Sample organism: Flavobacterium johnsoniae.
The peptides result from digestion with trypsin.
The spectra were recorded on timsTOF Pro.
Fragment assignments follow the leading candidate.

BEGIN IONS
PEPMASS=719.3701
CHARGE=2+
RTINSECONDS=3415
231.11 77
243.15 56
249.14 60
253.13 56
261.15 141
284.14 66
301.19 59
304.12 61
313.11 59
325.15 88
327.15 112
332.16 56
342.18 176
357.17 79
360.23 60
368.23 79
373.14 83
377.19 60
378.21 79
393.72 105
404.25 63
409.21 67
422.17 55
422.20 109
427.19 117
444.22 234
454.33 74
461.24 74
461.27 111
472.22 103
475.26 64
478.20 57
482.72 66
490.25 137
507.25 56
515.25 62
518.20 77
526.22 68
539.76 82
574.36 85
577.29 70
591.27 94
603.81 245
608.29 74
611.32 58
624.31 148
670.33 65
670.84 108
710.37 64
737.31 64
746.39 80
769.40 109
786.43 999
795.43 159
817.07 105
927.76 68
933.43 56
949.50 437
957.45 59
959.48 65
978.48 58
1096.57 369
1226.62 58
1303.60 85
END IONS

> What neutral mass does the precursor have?
Evaluating 2 × (m/z − 1.00728) gives 1436.726 Da.

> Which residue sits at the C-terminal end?
K, lysine.

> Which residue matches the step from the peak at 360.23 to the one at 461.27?
Gap: 101.04 | Match: threonine (T) | Residue mass: 101.05

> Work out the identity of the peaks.
| m/z | ion |
|---|---|
| 261.15 | y2 |
| 360.23 | y3 |
| 461.27 | y4 |
| 574.36 | y5 |
| 786.43 | y7 |
| 393.72 | y7²⁺ |
| 949.50 | y8 |
| 475.26 | y8²⁺ |
| 1096.57 | y9 |
| 342.18 | b3 |
| 769.40 | y7-NH3 |
| 603.81 | y10-H2O²⁺ |
| 325.15 | b3-NH3 |
| 472.22 | b4-NH3 |
| 959.48 | b8-H2O |
| 710.37 | precursor-H2O²⁺ |

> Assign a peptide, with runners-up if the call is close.
VNQFYPDITVNK
Estimated probability: 0.99

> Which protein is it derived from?
Uncharacterized protein (SAMN05444388_110132, A0A1M5STU7), residues 39 to 50.

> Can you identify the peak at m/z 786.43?
The peak at m/z 786.43 is assigned to y7, which represents the last 7 residues (PDITVNK), charge 1+.

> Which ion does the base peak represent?
The signal at m/z 786.43 is annotated y7: the last 7 residues (PDITVNK), charge 1+.